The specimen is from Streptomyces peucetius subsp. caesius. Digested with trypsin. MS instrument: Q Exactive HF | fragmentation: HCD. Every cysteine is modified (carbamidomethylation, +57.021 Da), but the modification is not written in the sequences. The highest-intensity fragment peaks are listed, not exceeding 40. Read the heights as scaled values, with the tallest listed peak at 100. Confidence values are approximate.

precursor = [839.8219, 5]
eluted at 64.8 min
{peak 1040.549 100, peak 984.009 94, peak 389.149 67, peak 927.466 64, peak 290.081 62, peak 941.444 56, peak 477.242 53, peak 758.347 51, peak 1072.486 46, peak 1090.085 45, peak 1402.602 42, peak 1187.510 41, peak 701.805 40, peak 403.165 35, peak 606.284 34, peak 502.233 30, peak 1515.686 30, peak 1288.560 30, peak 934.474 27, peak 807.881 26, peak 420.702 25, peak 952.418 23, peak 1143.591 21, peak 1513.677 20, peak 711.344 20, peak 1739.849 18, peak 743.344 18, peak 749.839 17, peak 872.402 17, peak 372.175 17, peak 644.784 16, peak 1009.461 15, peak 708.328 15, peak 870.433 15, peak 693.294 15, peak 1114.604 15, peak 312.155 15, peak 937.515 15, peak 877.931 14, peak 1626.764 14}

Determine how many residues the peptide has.
Its length is 37 residues.

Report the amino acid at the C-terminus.
Arginine, i.e. R.

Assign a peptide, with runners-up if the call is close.
VLKPVFSCPDPIRGGDDILVLCEVLNTDMTPHESNTR (0.99)

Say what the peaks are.
1040.55 (b19^2) | 984.01 (b18^2) | 389.15 (CEV internal) | 927.47 (b17^2) | 290.08 (CE internal) | 941.44 (y8) | 477.24 (y4) | 758.35 (y13^2) | 1072.49 (y9) | 1090.09 (b20^2) | 1402.60 (y12) | 1187.51 (y10) | 701.81 (y12^2) | 403.17 (LCE internal) | 606.28 (y5) | 502.23 (VLCE internal) | 1515.69 (y13) | 1288.56 (y11) | 807.88 (y14^2) | 420.70 (y7^2) | 952.42 (y16^2) | 1143.59 (b10) | 743.34 (y6) | 749.84 (y13-NH3^2) | 872.40 (y15^2) | 372.18 (y6^2) | 644.78 (y11^2) | 693.29 (y12-NH3^2)